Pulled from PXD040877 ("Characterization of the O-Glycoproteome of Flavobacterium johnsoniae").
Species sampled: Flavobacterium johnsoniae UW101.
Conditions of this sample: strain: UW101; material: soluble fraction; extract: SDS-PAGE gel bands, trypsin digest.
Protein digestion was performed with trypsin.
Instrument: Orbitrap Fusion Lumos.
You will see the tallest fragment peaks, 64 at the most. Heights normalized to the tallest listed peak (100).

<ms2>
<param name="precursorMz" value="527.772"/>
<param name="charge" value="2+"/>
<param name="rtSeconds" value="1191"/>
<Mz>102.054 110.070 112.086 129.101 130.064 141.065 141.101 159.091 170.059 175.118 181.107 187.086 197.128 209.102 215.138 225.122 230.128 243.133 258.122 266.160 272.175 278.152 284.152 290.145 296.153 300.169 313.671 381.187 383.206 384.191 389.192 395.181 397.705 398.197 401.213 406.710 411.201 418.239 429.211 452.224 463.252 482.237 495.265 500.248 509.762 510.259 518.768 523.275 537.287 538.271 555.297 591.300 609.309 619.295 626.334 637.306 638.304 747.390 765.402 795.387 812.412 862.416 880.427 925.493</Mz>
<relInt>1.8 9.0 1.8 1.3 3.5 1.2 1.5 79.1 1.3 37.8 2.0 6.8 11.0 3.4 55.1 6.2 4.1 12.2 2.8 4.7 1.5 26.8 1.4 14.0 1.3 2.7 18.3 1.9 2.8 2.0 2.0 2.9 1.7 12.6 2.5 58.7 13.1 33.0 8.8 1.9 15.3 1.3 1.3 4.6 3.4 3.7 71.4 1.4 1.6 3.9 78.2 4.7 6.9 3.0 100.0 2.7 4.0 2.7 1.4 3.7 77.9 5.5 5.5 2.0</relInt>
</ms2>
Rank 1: ELWAHKDR - 0.99
Modifications: none
Theoretical neutral mass: 1053.5356 Da
Cleavages seen: 7 of 7
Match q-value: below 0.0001
Order taken from the database: none
Marked peaks: 626.334 y5, 159.091 immonium W, 555.297 y4, 812.412 y6, 518.768 prec-H2O 2+, 406.710 y6 2+, 215.138 a2, 175.118 y1, 418.239 y3, 278.152 y4 2+, 313.671 y5 2+, 463.252 y7 2+, 290.145 y2, 411.201 b3-H2O, 398.197 y6-NH3 2+, 243.133 b2, 110.070 immonium H, 429.211 b3, 609.309 y5-NH3, 225.122 b2-H2O, 862.416 b7-H2O, 880.427 b7, 266.160 int(HK), 500.248 b4, 230.128 int(WA-CO), 538.271 y4-NH3, 795.387 y6-NH3, 209.102 int(AH), 619.295 b5-H2O, 395.181 int(WAH), 383.206 b6 2+, 258.122 int(WA), 300.169 int(LW), 637.306 b5, 747.390 b6-H2O, 401.213 a3, 925.493 y7, 181.107 int(AH-CO), 381.187 int(HKD), 452.224 int(AHKD), 102.054 a1, 112.086 immonium R-NH3, 397.705 y6-H2O 2+, 537.287 y4-H2O, 272.175 int(LW-CO), 765.402 b6, 523.275 int(WAHK), 482.237 b4-H2O